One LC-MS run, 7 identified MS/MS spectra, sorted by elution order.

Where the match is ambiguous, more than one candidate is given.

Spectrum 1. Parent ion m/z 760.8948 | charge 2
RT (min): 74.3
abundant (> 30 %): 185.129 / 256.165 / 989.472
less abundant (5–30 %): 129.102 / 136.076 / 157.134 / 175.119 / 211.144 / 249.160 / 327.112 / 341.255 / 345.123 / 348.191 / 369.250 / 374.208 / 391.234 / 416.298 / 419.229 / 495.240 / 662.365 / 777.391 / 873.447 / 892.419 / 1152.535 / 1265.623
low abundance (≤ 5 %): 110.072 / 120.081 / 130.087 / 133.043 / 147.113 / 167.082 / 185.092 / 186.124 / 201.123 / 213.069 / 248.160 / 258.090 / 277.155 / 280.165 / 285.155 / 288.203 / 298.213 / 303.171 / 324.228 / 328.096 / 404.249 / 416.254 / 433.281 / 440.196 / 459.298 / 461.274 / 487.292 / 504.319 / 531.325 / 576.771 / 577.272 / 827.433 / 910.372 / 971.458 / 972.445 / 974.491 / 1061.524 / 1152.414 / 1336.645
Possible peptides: {"IAALYPDDMDKLR": 0.99}
Mods: none; Intensity explained: 77%; Bond coverage: 11 of 12; Protein's organism: Dicentrarchus labrax; Neutral mass: 1519.775 Da; Order not fixed by the main ion series: I1-A2
Peaks accounted for: 136.076: Y immonium, 157.134: a2+, 175.119: y1+, 185.129: b2+, 249.160: internal LY-CO, 256.165: b3+, 277.155: internal LY, 288.203: y2+, 341.255: a4+, 348.191: internal ALY, 369.250: b4+, 374.208: internal LYP, 416.298: y3+, 419.229: internal AALY, 495.240: y8++, 531.325: y4+, 576.771: y9++, 577.272: y9++ isotope, 662.365: y5+, 777.391: y6+, 892.419: y7+, 971.458: y8-H2O+, 972.445: b9-H2O+, 989.472: y8+, 1152.535: y9+, 1265.623: y10+, 1336.645: y11+

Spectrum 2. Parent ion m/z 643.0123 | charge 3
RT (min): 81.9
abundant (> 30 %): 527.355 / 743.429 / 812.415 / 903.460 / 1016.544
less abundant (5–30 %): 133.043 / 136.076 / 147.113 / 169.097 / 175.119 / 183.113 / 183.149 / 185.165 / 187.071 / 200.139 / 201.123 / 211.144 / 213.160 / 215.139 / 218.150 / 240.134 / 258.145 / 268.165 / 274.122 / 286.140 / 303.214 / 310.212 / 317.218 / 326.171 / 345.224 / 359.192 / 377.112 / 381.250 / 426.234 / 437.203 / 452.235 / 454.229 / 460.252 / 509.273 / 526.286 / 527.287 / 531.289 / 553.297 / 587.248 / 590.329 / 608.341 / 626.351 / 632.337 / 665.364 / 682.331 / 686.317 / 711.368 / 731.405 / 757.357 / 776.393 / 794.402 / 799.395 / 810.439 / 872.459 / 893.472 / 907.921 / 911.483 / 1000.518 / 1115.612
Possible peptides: {"EKTPAVGEVLC[+57.0215]TDPLVAK": 0.99}
Mods: carbamidomethylation on C11; Intensity explained: 74%; Bond coverage: 12 of 17; Neutral mass: 1926.015 Da; Order not fixed by the main ion series: E1-K2, P4-A5, G7-E8, T12-D13, P14-L15
Peaks accounted for: 133.043: C(cam) immonium, 147.113: y1+, 169.097: internal PA, 183.149: internal PL-CO, 185.165: internal VL-CO, 187.071: internal GE, 200.139: y2-H2O+, 201.123: y2-NH3+, 211.144: internal PL, 213.160: internal VL, 218.150: y2+, 240.134: b2-H2O+, 258.145: b2+, 268.165: internal PAV, 274.122: internal LC[+57.0215], 286.140: internal VGE, 310.212: internal PLV, 317.218: y3+, 326.171: internal DPL, 359.192: b3+, 377.112: internal C[+57.0215]TD, 381.250: internal PLVA, 452.235: y8++, 454.229: internal PAVGE, 509.273: b5-H2O+, 527.287: b5+, 527.355: y5+, 553.297: internal PAVGEV, 608.341: b6-H2O+, 626.351: b6+, 665.364: b7-H2O+, 743.429: y7+, 794.402: b8-H2O+, 812.415: b8+, 893.472: b9-H2O+, 903.460: y8+, 911.483: b9+, 1016.544: y9+, 1115.612: y10+

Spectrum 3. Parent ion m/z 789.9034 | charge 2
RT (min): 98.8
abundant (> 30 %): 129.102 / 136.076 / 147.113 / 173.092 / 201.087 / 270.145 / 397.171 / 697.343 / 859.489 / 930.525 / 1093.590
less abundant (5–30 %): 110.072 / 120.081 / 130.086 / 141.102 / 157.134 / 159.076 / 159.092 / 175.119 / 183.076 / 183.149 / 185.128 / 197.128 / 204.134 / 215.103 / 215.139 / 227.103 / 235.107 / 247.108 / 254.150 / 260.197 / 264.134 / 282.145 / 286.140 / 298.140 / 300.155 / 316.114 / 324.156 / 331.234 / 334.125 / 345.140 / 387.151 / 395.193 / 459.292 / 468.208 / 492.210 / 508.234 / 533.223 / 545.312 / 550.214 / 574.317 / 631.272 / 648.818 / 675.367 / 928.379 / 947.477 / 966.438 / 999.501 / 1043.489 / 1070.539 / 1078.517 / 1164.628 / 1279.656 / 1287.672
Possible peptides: {"EAVDAYAALTDQALK": 0.99}
Mods: none; Intensity explained: 58%; Bond coverage: 12 of 14; Protein's organism: Dicentrarchus labrax; Neutral mass: 1577.792 Da; Order not fixed by the main ion series: E1-A2, A8-L9
Peaks accounted for: 129.102: y1-H2O+, 130.086: y1-NH3+, 136.076: Y immonium, 147.113: y1+, 157.134: internal AL-CO, 173.092: a2+, 183.076: b2-H2O+, 185.128: internal AL, 197.128: internal LT-H2O, 201.087: b2+, 215.103: internal VD, 215.139: internal LT, 235.107: internal AY, 260.197: y2+, 282.145: b3-H2O+, 286.140: internal AVD, 300.155: b3+, 331.234: y3+, 345.140: internal TDQ, 397.171: b4-H2O+, 459.292: y4+, 468.208: b5-H2O+, 574.317: y5+, 631.272: b6-H2O+, 675.367: y6+, 859.489: y8+, 930.525: y9+, 1093.590: y10+, 1164.628: y11+, 1279.656: y12+

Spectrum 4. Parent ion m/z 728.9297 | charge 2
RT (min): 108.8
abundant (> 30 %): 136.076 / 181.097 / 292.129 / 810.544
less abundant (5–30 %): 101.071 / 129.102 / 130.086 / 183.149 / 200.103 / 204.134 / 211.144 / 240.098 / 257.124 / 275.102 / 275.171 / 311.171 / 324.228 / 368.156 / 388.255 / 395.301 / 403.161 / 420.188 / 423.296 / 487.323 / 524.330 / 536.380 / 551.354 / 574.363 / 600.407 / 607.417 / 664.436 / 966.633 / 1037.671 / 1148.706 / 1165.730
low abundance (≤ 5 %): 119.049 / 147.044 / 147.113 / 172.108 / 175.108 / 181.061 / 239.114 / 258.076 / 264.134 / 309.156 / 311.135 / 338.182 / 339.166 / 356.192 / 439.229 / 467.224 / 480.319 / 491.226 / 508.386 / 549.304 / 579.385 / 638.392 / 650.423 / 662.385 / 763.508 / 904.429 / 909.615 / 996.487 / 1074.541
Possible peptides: {"YQQAGVPLLVLAGK": 0.99}
Mods: none; Intensity explained: 73%; Bond coverage: 11 of 13; Neutral mass: 1455.845 Da; Order not fixed by the main ion series: Y1-Q2, P7-L8
Peaks accounted for: 101.071: Q immonium, 129.102: y1-H2O+, 130.086: y1-NH3+, 136.076: Y immonium, 147.113: y1+, 172.108: internal QA-CO, 183.149: internal PL-CO, 200.103: internal QA, 204.134: y2+, 211.144: internal PL, 257.124: internal QQ, 264.134: a2+, 275.102: b2-NH3+, 275.171: y3+, 292.129: b2+, 324.228: internal PLL, 356.192: internal QAGV, 388.255: y4+, 403.161: b3-NH3+, 420.188: b3+, 423.296: internal VPLL, 487.323: y5+, 491.226: b4+, 536.380: internal PLLVL, 600.407: y6+, 607.417: internal PLLVLA, 810.544: y8+, 909.615: y9+, 966.633: y10+, 1037.671: y11+, 1148.706: y12-NH3+, 1165.730: y12+

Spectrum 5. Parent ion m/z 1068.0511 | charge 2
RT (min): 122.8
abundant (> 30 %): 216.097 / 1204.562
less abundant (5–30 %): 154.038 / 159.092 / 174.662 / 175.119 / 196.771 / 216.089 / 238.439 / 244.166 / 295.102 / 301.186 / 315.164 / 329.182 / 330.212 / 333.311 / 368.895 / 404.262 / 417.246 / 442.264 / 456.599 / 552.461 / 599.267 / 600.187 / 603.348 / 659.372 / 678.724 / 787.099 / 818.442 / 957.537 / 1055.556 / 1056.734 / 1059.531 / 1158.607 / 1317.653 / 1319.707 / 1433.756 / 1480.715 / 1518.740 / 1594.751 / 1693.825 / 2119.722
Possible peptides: {"TNLIVNYLPQSMTQDELR": 0.90}
Mods: none; Intensity explained: 52%; Bond coverage: 9 of 17; Neutral mass: 2134.088 Da; Order not fixed by the main ion series: T1-N2, P9-D15, E16-L17
Peaks accounted for: 175.119: y1+, 216.097: b2+, 301.186: a3+, 329.182: b3+, 417.246: y3+, 442.264: b4+, 818.442: b7+, 1059.531: precursor-NH3++, 1204.562: y10+, 1317.653: y11+, 1480.715: y12+, 1594.751: y13+, 1693.825: y14+

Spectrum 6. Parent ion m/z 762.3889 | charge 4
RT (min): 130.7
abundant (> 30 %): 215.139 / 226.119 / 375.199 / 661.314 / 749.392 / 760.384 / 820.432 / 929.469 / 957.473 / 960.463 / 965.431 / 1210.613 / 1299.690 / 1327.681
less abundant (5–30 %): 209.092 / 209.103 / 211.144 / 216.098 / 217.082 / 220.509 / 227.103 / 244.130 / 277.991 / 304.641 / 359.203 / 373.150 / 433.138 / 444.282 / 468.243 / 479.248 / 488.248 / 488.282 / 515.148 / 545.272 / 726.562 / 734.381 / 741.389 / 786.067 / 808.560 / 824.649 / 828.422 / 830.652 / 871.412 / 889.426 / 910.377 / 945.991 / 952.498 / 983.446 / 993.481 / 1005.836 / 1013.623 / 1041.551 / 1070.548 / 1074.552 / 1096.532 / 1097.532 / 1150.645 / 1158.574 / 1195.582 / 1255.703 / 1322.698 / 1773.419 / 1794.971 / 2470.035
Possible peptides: {"GVRDEALSELSGIKDC[+57.0215]IFVHAGGFIGGNK": 0.90}
Mods: carbamidomethylation on C16; Intensity explained: 23%; Bond coverage: 10 of 28; Protein's organism: Dicentrarchus labrax; Neutral mass: 3045.526 Da; Order not fixed by the main ion series: G1-L7, E9-L10, S11-I13, K14-V19, G22-F24, N28-K29
Peaks accounted for: 244.130: y2-NH3+, 375.199: y4+, 479.248: y10++, 488.282: y5+, 741.389: b7+, 749.392: y8+, 820.432: y9+, 828.422: b8+, 929.469: b27+++, 1070.548: b10+, 1299.690: y13-NH3+, 1327.681: b13+

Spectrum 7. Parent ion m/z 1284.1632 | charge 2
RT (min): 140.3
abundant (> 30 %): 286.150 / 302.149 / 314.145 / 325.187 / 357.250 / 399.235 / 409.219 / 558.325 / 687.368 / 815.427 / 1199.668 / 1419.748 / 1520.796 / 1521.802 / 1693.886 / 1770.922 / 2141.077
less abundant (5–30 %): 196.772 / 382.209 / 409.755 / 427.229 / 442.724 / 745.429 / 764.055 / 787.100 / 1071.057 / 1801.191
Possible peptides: {"AGGAGIPGFFTATGYGTLIQEGGSPIK": 0.90}
Mods: none; Intensity explained: 78%; Bond coverage: 9 of 26; Protein's organism: Dicentrarchus labrax; Neutral mass: 2566.312 Da; Order not fixed by the main ion series: A1-G5, P7-A12, G14-Y15, G16-I19, G22-S24, P25-K27
Peaks accounted for: 286.150: a5+, 302.149: internal PGF, 314.145: b5+, 325.187: internal GIPG, 357.250: y3+, 399.235: a6+, 409.219: b6-H2O+, 427.229: b6+, 558.325: y6+, 687.368: y7+, 815.427: y8+, 1071.057: y21++, 1199.668: y12+, 1419.748: y14+, 1520.796: y15+, 1521.802: y15+ isotope, 2141.077: y21+

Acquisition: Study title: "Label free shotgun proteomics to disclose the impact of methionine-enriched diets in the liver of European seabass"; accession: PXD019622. Sample from Dicentrarchus labrax. Sample conditions: material: liver; time: 85 days of feeding. The protease used was trypsin. The spectra were recorded on Q Exactive.